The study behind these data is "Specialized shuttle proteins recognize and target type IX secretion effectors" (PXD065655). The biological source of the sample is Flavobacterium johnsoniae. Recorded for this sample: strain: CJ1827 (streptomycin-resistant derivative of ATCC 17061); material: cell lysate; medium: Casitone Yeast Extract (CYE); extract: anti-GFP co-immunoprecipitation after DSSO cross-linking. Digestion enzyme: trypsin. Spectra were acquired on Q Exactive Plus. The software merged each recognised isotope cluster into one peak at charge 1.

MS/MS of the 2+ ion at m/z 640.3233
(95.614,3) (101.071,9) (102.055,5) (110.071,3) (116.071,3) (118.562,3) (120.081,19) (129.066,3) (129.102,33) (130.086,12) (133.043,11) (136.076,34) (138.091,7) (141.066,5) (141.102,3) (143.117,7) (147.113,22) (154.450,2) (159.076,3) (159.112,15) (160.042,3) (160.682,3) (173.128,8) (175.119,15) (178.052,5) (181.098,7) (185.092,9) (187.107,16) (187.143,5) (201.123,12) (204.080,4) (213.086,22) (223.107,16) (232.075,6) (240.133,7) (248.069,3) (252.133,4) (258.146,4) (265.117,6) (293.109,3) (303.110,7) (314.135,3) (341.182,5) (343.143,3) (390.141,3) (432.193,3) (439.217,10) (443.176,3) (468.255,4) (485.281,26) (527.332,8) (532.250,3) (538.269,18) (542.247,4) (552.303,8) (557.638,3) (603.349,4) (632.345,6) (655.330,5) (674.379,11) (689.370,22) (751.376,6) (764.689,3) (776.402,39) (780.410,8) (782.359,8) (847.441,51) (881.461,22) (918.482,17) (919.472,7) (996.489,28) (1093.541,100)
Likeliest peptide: VSPDTEVIYEK
ID confidence: 0.99
Chemical formula: C57H90N12O21; Explained intensity: 43%; Bond coverage: 7 of 10; Protein match: Candidate beta-xylosidase Glycoside hydrolase family 3 (Fjoh_3883, A5FD26); Taxon: Flavobacterium johnsoniae; Neutral mass: 1278.632 Da; Residues the ladder does not order: V1-S2, E6-V7, Y9-E10
Matched peaks:
102.055	immonium E
129.102	y1-H2O
130.086	y1-NH3
136.076	immonium Y
147.113	y1
159.112	a2
187.107	b2
258.146	y2-H2O
314.135	int(PDT)
439.217	y3
443.176	int(PDTE)
538.269	y9-H2O++
542.247	int(PDTEV)
552.303	y4
655.330	int(PDTEVI)
780.410	y6
881.461	y7
996.489	y8
1093.541	y9